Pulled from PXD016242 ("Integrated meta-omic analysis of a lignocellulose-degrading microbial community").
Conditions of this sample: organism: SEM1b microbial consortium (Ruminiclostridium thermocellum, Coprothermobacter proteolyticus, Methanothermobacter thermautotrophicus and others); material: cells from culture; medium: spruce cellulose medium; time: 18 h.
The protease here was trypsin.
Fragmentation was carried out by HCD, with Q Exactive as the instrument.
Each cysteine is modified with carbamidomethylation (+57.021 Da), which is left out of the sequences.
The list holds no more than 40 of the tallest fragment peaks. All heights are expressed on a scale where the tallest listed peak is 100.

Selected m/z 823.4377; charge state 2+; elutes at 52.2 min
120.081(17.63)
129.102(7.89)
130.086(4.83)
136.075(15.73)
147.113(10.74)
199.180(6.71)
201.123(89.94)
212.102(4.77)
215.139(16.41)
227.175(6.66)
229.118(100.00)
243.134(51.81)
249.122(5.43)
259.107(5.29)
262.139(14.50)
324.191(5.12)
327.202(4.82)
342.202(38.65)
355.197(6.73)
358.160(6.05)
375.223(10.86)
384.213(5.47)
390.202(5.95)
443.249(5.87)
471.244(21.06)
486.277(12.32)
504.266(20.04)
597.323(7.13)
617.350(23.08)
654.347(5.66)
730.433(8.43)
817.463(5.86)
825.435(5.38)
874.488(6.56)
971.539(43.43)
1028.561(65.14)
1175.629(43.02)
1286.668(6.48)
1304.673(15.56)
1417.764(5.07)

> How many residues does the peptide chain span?
15 residues long.

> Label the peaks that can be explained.
y1 +K = 147.113, y2 +D = 262.139, y3 +L = 375.223, y4 +E = 504.266, y5 +I = 617.350, y6 +I = 730.433, y7 +S = 817.463, y8 +G = 874.488, y9 +P = 971.539, y9²⁺ = 486.277, y10 +G = 1028.561, y11 +F = 1175.629, y12 +E = 1304.673, y13 +L = 1417.764, b2 +DI = 229.118, b3 +L = 342.202, b4 +E = 471.244, y1-H2O = 129.102, y1-NH3 = 130.086, y12-H2O = 1286.668, b3-H2O = 324.191, a2 = 201.123, a4 = 443.249, int IL-CO = 199.180, int GPG = 212.102, int LE-CO = 215.139, int IL = 227.175, int LE = 243.134, int PGSI = 355.197, int ELD = 358.160, int LEF = 390.202, int PGSIIE = 597.323, F immonium = 120.081

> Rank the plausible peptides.
DILEFGPGSIIELDK, very strong, 99%

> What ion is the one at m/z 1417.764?
m/z 1417.764 is y13: the last 13 residues (LEFGPGSIIELDK), charge 1+.

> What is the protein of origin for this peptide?
CheC, inhibitor of MCP methylation / FliN fusion protein (Cthe_0478, A3DCN7, Acetivibrio thermocellus), residues 351 to 365.

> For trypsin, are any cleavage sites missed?
No.